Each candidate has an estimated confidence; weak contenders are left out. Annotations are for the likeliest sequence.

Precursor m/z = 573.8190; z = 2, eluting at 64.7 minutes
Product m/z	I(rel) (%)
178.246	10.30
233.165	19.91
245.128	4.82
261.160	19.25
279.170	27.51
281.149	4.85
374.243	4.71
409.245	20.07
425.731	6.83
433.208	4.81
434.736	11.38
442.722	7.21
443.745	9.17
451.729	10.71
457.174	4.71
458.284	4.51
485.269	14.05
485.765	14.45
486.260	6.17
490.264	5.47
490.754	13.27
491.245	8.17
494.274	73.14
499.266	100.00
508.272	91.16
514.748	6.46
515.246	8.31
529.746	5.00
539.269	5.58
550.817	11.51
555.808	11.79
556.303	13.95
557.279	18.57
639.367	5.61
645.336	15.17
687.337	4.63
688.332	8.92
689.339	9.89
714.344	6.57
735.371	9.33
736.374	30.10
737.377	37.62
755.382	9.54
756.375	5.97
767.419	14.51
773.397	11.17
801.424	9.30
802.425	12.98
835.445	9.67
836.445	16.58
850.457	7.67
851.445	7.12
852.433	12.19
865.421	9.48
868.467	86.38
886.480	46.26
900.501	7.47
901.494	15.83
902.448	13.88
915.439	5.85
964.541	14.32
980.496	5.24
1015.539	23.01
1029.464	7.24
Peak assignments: a2 at 233.17, b2 at 261.16, y2 at 279.17, b3 at 374.24, b7-H2O++ at 425.73, b7++ at 434.74, y7++ at 443.75, b4-NH3 at 485.27, y4-H2O at 490.26, y4-NH3 at 491.25, b8-H2O++ at 499.27, y4 at 508.27, b5 at 639.37, y5 at 645.34, y6-H2O at 755.38, y6-NH3 at 756.38, b6 at 767.42, y6 at 773.40, b7-H2O at 850.46, b7-NH3 at 851.45, b7 at 868.47, y7 at 886.48, b8 at 1015.54
Candidate sequences:
1. FLLQHQTFL (99%)
Modified residues: none | Calculated monoisotopic mass: 1145.6233 Da | Share of listed intensity explained: 52% | Cleavages seen: 7 of 8 | From protein: Nesprin-1 (SYNE1, Q8NF91) | Location: 7454-7462 | Precursor neutral mass: 1145.623 Da | Stretches of unproven order: F1-L2

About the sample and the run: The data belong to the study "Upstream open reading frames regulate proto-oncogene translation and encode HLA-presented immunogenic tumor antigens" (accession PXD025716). The sample was prepared from Homo sapiens. Immunopeptidome study searching for HLA class I ligands derived from upstream open reading frames (uORFs) in malignant and benign tissues to find tumor-associated antigens. This deposit holds only benign CD34-enriched hematopoietic progenitor cells from five donors, each measured in 3 to 5 technical replicate injections. The sample: material: CD34-enriched hematopoietic progenitor cells from mobilized blood; clinical group: benign (no hematological malignancy); extract: HLA class I peptides (W6/32 immunoaffinity); method: nano-LC-MS/MS, Orbitrap Fusion Lumos, CID, positive. The samples were not digested with a protease. How were the ions fragmented? By CID.